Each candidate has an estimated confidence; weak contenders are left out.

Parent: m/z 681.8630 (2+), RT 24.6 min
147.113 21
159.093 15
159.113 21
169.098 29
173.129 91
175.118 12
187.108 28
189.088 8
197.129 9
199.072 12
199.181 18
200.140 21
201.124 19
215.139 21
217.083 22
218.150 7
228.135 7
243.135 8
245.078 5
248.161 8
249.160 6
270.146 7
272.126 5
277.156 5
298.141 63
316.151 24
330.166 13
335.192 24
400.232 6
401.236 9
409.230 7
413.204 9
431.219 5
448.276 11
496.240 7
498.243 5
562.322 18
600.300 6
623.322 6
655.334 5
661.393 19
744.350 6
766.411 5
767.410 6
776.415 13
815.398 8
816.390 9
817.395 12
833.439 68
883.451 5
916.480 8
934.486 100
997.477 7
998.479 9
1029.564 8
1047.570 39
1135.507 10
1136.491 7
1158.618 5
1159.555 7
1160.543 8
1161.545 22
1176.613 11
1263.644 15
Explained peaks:
- y1, 147.113
- a2, 159.113
- b2-H2O, 169.098
- int(LS-CO), 173.129
- b2, 187.108
- int(ST), 189.088
- int(LT-H2O), 197.129
- int(SE-H2O), 199.072
- int(NL-CO), 200.140
- int(LS), 201.124
- int(LT), 215.139
- int(SE), 217.083
- int(NL), 228.135
- int(EL), 243.135
- y2, 248.161
- int(GDV), 272.126
- b3-H2O, 298.141
- b3, 316.151
- int(SEL), 330.166
- y3, 335.192
- y4, 448.276
- y5, 562.322
- y12-H2O²⁺, 623.322
- y6, 661.393
- y7, 776.415
- y8, 833.439
- y9-H2O, 916.480
- y9, 934.486
- y10-H2O, 1029.564
- y10, 1047.570
- y11, 1176.613
- y12, 1263.644
Best candidate: VSELTGDVNLSTK, 99%
Elemental formula: C57H99N15O23 | Bonds covered: 12 of 12 | Observed mass: 1361.711 Da | Stretches of unproven order: none

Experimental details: Sample conditions: organism: Plasmodium falciparum; strain: NF54; extract: streptavidin pull-down of biotinylated proteins; method: nanoLC-MS/MS Orbitrap Exploris 480 DDA positive mode. Digest: trypsin. Peptide fragmentation: HCD.